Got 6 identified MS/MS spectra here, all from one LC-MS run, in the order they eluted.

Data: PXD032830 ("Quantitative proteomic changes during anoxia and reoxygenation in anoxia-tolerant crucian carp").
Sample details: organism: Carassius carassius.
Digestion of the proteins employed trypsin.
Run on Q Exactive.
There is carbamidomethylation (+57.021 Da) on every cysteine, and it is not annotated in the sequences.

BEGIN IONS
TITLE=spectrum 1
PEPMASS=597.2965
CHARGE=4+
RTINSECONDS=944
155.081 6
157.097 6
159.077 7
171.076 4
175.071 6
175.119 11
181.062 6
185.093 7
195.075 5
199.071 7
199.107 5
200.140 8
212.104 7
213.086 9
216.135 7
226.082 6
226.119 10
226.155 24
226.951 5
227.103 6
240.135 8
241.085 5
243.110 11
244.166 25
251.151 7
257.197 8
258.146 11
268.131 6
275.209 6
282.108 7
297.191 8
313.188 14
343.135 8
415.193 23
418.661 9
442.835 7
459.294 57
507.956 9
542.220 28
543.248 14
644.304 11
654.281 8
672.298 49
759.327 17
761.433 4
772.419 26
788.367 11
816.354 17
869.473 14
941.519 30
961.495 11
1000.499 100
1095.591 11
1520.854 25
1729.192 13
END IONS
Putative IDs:
#1 (+42.01)-SERQESGSAGNIKPSGGQDPSKK (0.90)
Calculated mass: 2385.1520 Da
Precursor mass error: +2.0 ppm
Share of listed intensity explained: 48%
Cleavages seen: 8 of 22
Assignments: 241.085 b(2)-H2O, 243.110 internal AGN, 257.197 y(2)-H2O, 275.209 y(2), 313.188 internal KPS, 415.193 b(3), 459.294 y(4), 542.220 internal PSGGQD, 543.248 b(4), 644.304 a(5), 654.281 b(5)-H2O, 672.298 b(5), 759.327 b(6), 816.354 b(7), 1000.499 y(10)

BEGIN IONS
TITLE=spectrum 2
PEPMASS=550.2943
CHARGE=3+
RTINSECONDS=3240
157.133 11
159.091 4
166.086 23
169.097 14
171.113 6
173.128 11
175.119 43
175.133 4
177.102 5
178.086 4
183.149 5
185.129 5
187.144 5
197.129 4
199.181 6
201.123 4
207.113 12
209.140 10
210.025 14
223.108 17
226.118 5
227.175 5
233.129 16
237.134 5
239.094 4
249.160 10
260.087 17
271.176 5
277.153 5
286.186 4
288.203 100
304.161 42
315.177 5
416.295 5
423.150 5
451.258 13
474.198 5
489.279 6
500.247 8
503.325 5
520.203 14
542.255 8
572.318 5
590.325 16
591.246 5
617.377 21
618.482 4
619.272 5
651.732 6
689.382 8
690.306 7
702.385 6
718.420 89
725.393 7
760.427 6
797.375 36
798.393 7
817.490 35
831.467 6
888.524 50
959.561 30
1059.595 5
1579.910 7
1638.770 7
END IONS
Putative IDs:
#1 APYSGDVAAVTNSIRK (0.99)
Calculated mass: 1647.8580 Da
Precursor mass error: +1.8 ppm
Share of listed intensity explained: 40%
Cleavages seen: 9 of 15
Assignments: 169.097 b(2), 260.087 internal SGD, 286.186 y(2)-NH3, 304.161 a(3), 416.295 y(3), 423.150 internal YSGD, 503.325 y(4), 520.203 internal PYSGD, 591.246 b(6), 617.377 y(5), 619.272 internal PYSGDV, 690.306 b(7), 718.420 y(6), 817.490 y(7), 888.524 y(8), 959.561 y(9)

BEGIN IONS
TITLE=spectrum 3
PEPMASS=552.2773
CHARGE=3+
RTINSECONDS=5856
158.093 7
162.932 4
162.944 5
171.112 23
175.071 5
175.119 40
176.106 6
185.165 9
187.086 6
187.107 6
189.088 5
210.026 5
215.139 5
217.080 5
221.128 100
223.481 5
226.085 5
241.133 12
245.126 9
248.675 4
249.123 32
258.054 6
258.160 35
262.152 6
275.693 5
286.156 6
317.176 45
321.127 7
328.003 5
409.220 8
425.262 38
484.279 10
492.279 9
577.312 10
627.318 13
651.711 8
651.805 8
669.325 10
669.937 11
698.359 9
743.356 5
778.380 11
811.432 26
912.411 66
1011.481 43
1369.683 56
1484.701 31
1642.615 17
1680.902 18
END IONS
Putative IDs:
#1 VADSEADRLAAFFSR (0.99)
Calculated mass: 1653.8111 Da
Precursor mass error: -0.6 ppm
Share of listed intensity explained: 37%
Cleavages seen: 11 of 14
Assignments: 158.093 y(1)-NH3, 171.112 b(2), 175.119 y(1), 245.126 y(2)-NH3, 262.152 y(2), 409.220 y(3), 484.279 y(8)(2+), 577.312 y(10)(2+), 627.318 y(5), 698.359 y(6), 778.380 y(14)(2+), 811.432 y(7), 1011.481 b(10)-NH3, 1369.683 y(12), 1484.701 y(13)

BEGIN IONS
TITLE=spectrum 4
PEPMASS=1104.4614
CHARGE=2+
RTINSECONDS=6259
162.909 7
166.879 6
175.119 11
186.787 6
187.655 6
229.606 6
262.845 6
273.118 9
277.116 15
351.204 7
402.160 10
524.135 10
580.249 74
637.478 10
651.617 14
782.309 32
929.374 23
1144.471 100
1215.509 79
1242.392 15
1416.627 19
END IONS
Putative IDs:
#1 SGQEDFESLASQFSDCSSAR (0.90)
Calculated mass: 2206.9073 Da
Precursor mass error: +0.4 ppm
Share of listed intensity explained: 76%
Cleavages seen: 8 of 19
Assignments: 175.119 y(1), 273.118 b(3), 277.116 internal FE, 402.160 b(4), 580.249 y(5), 782.309 y(7), 929.374 y(8), 1144.471 y(10), 1215.509 y(11)

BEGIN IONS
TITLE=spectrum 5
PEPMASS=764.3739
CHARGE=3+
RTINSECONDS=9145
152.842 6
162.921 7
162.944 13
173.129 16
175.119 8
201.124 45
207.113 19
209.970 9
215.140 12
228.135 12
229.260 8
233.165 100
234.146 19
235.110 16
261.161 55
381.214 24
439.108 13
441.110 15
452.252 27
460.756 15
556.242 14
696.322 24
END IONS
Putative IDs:
#1 LFVGGLSFDTTEQSLEDAFSK (0.90)
Calculated mass: 2290.1005 Da
Precursor mass error: -0.3 ppm
Share of listed intensity explained: 75%
Cleavages seen: 5 of 20
Assignments: 173.129 internal LS-CO, 201.124 internal LS, 207.113 internal SF-CO, 228.135 internal GGL, 233.165 a(2), 234.146 y(2), 235.110 internal SF, 261.161 b(2), 381.214 y(3), 452.252 y(4), 696.322 y(6)

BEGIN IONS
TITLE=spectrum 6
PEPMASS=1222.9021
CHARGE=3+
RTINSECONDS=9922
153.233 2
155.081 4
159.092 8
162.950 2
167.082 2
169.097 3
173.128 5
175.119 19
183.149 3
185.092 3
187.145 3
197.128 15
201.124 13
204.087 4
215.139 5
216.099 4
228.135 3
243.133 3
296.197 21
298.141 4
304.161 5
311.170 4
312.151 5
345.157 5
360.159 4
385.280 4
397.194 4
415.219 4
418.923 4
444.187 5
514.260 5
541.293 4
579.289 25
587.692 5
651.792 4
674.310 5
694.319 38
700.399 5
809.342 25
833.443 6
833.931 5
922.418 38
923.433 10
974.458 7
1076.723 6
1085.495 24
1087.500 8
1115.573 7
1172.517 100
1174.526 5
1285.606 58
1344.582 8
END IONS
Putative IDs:
#1 LTVVDTPGYGDAINSQDCFNTIISYIDDQFER (0.90)
Calculated mass: 3665.6832 Da
Precursor mass error: +0.4 ppm
Share of listed intensity explained: 72%
Cleavages seen: 10 of 31
Assignments: 155.081 internal PG, 173.128 internal TV-CO, 175.119 y(1), 187.145 a(2), 197.128 b(2)-H2O, 201.124 internal TV, 215.139 b(2), 216.099 internal SQ, 228.135 internal IN, 296.197 b(3)-H2O, 304.161 y(2), 415.219 internal TVVD, 579.289 y(4), 694.319 y(5), 809.342 y(6), 922.418 y(7), 1085.495 y(8), 1172.517 y(9), 1285.606 y(10)